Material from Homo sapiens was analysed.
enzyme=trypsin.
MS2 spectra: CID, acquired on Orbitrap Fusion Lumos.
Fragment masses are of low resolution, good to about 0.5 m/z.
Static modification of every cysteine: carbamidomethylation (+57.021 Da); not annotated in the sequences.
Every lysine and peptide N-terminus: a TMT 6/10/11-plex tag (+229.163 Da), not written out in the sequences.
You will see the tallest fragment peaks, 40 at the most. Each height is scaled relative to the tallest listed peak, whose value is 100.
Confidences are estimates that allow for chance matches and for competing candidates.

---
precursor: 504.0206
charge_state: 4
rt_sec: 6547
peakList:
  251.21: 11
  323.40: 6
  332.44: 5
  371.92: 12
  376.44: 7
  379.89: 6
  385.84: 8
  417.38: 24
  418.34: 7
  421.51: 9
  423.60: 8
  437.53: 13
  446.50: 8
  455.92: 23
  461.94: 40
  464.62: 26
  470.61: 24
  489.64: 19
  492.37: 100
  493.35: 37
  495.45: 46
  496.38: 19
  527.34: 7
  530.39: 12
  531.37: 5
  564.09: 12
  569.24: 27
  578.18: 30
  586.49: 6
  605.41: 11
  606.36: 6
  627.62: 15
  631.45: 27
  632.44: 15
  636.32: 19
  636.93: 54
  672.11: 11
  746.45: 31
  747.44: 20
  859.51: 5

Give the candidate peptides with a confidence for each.
  FDLHTSSHLDTLLER [99%]

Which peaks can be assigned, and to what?
b2 (492.37) | b11 3+ (495.45) | b10 3+ (461.94) | b2 isotope (493.35) | y6 (746.45) | b8 2+ (578.18) | y5 (631.45) | y3 (417.38) | y12 3+ (470.61) | y11 2+ (636.32) | y5 isotope (632.44) | y11-H2O 2+ (627.62) | y4 (530.39) | b4 2+ (371.92) | b3 (605.41) | b8 3+ (385.84) | y3 isotope (418.34) | y7 (859.51) | y4 isotope (531.37)

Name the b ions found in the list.
b2, b3, b4, b8, b10 and b11.

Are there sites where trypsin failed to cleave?
Count: 0.

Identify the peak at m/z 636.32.
The identity of the m/z 636.32 peak is y11 2+: the last 11 residues (TSSHLDTLLER), charge 2+.